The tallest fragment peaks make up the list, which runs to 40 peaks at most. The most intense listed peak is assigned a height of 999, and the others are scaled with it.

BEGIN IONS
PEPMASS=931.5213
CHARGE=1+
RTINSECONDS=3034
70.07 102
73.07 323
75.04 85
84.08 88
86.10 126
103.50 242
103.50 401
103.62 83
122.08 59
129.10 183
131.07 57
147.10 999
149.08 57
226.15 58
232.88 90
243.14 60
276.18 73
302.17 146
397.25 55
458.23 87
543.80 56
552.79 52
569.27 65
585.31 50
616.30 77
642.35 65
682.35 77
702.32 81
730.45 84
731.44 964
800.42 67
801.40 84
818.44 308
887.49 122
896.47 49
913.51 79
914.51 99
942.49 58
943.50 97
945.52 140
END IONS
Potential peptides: {"AETRAGLTL": "90%"}
PTMs: none
Calculated monoisotopic mass: 930.5134 Da
Precursor error: +0.6 ppm
Residues whose order the peaks leave open: A1-E2, T3-R4, A5-T8
Interpreted peaks: y(7) at 731.44; imm. L/I at 86.10; parent-NH3 at 914.51; b(4) at 458.23; parent-H2O at 913.51; b(7)-NH3 at 682.35; b(8) at 800.42; b(6)-NH3 at 569.27

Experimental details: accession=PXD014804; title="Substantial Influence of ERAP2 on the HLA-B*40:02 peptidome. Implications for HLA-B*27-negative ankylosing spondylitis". Species of origin: Homo sapiens. The study asks how the aminopeptidase ERAP2 shapes the peptide repertoire presented by HLA-B*40:02, an MHC class I allele linked to ankylosing spondylitis. HLA-B*40:02-bound peptides from wild-type and CRISPR ERAP2-knockout C1R-B*40:02 transfectant cells were compared by label-free quantitative LC-MS/MS, with three independent preparations per cell line. Sample details: strain: HMy2.C1R transfected with HLA-B*40:02; material: B lymphoblastoid cells; extract: HLA class I-bound peptides (W6/32 immunoaffinity, acid elution). Protease treatment was omitted before the peptides were measured. Recorded with HCD fragmentation (instrument: Q Exactive).